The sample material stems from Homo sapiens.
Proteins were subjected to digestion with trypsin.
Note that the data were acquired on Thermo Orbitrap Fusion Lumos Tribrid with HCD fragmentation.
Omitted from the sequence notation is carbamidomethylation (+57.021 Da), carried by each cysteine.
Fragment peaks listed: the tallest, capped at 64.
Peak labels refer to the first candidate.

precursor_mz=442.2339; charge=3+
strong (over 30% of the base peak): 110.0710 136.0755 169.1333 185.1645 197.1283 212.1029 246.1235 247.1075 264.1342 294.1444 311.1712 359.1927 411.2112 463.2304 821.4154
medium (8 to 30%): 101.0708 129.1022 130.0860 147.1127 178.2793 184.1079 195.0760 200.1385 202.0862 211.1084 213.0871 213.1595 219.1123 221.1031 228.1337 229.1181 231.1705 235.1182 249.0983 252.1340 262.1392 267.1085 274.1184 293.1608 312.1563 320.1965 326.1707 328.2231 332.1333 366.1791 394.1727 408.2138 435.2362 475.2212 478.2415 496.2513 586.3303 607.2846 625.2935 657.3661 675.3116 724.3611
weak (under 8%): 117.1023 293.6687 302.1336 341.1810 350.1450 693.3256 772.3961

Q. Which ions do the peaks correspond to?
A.
147.1127 y1 +K
262.1392 y2 +D
359.1927 y3 +P
496.2513 y4 +H
625.2935 y5 +E
724.3611 y6 +V
821.4154 y7 +P
411.2112 y7^2
213.1595 b2 +LV
129.1022 y1-H2O
130.0860 y1-NH3
341.1810 y3-H2O
478.2415 y4-H2O
607.2846 y5-H2O
185.1645 a2
326.1707 int. PVE
350.1450 int. HPD
366.1791 int. VEH
463.2304 int. PVEH
675.3116 int. PVEHPD
101.0708 immonium Q
110.0710 immonium H
136.0755 immonium Y

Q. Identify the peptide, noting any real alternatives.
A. LVQYPVEHPDK (confidence 99%)

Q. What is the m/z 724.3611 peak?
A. The ion at m/z 724.3611 is y6, corresponding to the last 6 residues (VEHPDK), charge 1+.